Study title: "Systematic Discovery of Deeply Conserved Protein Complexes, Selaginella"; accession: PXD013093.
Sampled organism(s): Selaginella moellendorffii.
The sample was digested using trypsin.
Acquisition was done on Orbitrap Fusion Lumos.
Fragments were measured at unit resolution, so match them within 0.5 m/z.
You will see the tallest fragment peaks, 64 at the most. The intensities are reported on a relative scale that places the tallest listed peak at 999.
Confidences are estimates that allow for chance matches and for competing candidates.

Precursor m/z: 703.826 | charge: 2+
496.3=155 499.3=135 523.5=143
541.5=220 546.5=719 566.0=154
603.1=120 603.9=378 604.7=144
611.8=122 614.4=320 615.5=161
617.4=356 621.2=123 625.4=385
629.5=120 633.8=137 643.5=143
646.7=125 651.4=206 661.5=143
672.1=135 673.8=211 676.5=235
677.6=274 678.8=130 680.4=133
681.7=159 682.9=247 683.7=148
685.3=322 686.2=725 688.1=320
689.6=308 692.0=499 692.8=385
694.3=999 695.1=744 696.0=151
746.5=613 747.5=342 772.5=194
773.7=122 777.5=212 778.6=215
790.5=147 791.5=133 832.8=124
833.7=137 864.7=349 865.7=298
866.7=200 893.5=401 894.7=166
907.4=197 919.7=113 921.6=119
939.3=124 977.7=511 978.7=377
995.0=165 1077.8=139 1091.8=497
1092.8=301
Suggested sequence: EADPTFEEELAR [very strong, 99%]
Mods: none; Elemental formula: C60H91N15O24; Theoretical neutral mass: 1405.6361 Da; Share of listed intensity explained: 27%; Backbone bonds with an ion: 5 of 11; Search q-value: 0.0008; Observed mass: 1405.637 Da; Order not shown by the fragments: E1-A2, P4-T5, E8-R12
Ion assignments:
y9++ 546.5
y6 746.5
y9 1091.8
y7 893.5
y10++ 603.9
y5 617.4
y6 isotope 747.5
y9 isotope 1092.8
b7-H2O 772.5
y7 isotope 894.7
b5-H2O 496.3
b7 790.5
b6 661.5
b7-H2O isotope 773.7